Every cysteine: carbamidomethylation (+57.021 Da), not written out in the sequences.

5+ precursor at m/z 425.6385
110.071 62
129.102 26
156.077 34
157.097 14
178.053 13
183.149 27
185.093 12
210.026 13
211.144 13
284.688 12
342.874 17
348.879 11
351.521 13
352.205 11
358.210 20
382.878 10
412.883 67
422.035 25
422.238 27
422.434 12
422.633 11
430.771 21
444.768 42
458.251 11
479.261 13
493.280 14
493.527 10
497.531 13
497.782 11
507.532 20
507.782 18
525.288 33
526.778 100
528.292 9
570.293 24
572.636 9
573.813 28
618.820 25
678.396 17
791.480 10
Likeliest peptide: PLAKDLLHPSPEEEKRKH
Posterior probability: 0.90
Modified residues: none; Elemental formula: C94H154N28O28; Calculated mass: 2123.1487 Da; Precursor mass error: +3.5 ppm; Matched intensity: 60%; Bonds covered: 6 of 17; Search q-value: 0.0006; Precursor neutral mass: 2123.156 Da; Order not shown by the fragments: P1-L2, A3-H8, P11-E14, K15-K17
Interpreted peaks:
ion	m/z
imm(H)	110.07
y1	156.08
int(PS-CO)	157.10
a2	183.15
int(PS)	185.09
b2	211.14
y4^2	284.69
y8^3	351.52
b10^3	358.21
y10^3	412.88
precursor-H2O^5	422.04
precursor-H2O^5 iso1	422.24
b8^2	444.77
int(DLLH)	479.26
y8^2	526.78
y9^2	570.29
y10^2	618.82

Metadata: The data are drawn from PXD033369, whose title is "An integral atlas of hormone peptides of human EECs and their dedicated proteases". Sample source (organism): Homo sapiens. Sample conditions: genotype: CPE knockout. The peptides were analyzed without enzymatic digestion. Analysis was carried out on Orbitrap Exploris 480.